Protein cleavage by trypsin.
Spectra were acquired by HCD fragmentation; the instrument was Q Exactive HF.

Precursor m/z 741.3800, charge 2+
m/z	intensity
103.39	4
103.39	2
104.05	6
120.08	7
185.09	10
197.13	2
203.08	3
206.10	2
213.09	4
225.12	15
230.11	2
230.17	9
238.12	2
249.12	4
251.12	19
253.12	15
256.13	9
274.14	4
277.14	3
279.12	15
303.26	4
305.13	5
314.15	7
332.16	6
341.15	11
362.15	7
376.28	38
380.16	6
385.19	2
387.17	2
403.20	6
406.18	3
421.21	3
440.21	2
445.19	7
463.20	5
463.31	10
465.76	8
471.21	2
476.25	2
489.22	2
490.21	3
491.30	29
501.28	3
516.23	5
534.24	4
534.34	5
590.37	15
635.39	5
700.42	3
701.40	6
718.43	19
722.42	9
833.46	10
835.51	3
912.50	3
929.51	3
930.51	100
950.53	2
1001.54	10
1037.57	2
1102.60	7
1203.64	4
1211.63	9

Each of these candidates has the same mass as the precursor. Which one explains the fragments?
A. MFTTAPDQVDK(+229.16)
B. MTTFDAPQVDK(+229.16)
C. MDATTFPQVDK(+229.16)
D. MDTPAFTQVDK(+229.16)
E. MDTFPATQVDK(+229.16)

Option A. b and y ions that find a matching peak: 13 for A, 6 for B, 4 for C, 5 for D and 4 for E.

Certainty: high, 99%
Fragment assignments: y1 = 376.28 | y2 = 491.30 | y3 = 590.37 | y4 = 718.43 | y5 = 833.46 | y6 = 930.51 | y6++ = 465.76 | y7 = 1001.54 | y7++ = 501.28 | y8 = 1102.60 | y9 = 1203.64 | b2 = 279.12 | b3 = 380.16 | y4-H2O = 700.42 | y4-NH3 = 701.40 | y6-H2O = 912.50 | b3-H2O = 362.15 | b4-H2O = 463.20 | b5-H2O = 534.24 | a2 = 251.12 | internal PD-CO = 185.09 | internal PD = 213.09 | internal FT = 249.12 | internal TTA-H2O = 256.13 | internal TTA = 274.14 | internal PDQ = 341.15 | internal FTTA = 421.21 | internal PDQV = 440.21 | M immonium = 104.05 | F immonium = 120.08 | tag ion = 230.17